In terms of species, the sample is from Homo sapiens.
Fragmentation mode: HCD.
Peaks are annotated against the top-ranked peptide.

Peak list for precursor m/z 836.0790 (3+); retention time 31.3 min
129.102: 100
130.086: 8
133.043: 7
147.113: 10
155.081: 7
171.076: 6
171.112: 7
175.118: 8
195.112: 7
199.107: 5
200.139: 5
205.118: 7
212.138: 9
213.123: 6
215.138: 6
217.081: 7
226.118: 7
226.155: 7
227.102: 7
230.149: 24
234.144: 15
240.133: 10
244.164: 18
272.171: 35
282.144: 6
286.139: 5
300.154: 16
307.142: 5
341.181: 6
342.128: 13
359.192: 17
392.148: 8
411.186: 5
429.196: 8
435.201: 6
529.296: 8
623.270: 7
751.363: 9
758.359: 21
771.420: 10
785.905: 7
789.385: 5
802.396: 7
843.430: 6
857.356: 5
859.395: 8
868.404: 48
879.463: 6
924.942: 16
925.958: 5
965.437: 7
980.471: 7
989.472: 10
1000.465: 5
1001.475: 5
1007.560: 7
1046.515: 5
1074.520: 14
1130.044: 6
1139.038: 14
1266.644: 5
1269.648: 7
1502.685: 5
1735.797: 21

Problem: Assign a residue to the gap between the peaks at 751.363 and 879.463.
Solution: It works out to 128.100, which fits lysine (K) (residue mass 128.095).

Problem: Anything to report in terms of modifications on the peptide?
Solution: No, there is none to report.

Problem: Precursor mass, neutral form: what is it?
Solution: The neutral mass is 2505.215 Da, from (m/z − 1.00728) × 3.

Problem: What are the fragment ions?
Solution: {"y1-H2O+": 129.102, "y1-NH3+": 130.086, "y1+": 147.113, "internal GL": 171.112, "internal PE-CO": 199.107, "b2-H2O+": 212.138, "b2-NH3+": 213.123, "internal ES": 217.081, "internal PE": 227.102, "b2+": 230.149, "y2+": 234.144, "internal EGL-H2O": 282.144, "internal EGL": 300.154, "b3-H2O+": 341.181, "internal PED": 342.128, "b3+": 359.192, "internal EGLE": 429.196, "b5+": 529.296, "y5+": 623.270, "y6+": 751.363, "b7+": 771.420, "y20+++": 802.396, "y14-H2O++": 859.395, "y14++": 868.404, "y7+": 879.463, "y15++": 924.942, "y16++": 989.472, "y8+": 1007.560, "y18++": 1074.520, "y19-H2O++": 1130.044, "y19++": 1139.038, "y14+": 1735.797}

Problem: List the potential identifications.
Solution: TKEGLELPEDEEEKKKMEESK
Confidence in the match: 0.99